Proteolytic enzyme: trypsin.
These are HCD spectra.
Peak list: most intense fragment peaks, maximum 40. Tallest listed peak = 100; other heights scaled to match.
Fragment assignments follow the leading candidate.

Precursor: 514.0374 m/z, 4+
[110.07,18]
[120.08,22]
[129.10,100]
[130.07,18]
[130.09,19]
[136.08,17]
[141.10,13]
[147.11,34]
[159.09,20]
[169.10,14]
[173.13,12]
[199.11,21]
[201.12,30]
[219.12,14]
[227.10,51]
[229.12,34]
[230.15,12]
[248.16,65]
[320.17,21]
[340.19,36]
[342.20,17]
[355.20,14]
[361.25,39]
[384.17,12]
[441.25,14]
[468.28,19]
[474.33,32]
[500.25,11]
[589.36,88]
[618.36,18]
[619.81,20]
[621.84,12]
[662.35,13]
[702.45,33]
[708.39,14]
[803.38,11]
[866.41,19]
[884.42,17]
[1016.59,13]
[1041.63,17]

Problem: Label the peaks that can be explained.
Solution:
mz,ion
110.07,imm H
129.10,y1-H2O
130.09,y1-NH3
147.11,y1
159.09,imm W
173.13,int. SI-CO
199.11,int. PE-CO
201.12,int. SI
219.12,a2
227.10,int. PE
229.12,int. ID
230.15,y2-H2O
248.16,y2
320.17,b3-CH4SO
340.19,int. PEI
342.20,int. IID
355.20,int. KPE
361.25,y3
384.17,b3
468.28,int. IKPE
474.33,y4
589.36,y5
619.81,b10^2+
702.45,y6
866.41,b7-H2O
884.42,b7
1041.63,y9

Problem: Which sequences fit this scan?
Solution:
1. M(ox)VHWNSIKPEIIDLLTK [0.99]

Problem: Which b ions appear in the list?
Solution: b3, b7 and b10.

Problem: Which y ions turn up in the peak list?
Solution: y1, y2, y3, y4, y5, y6 and y9.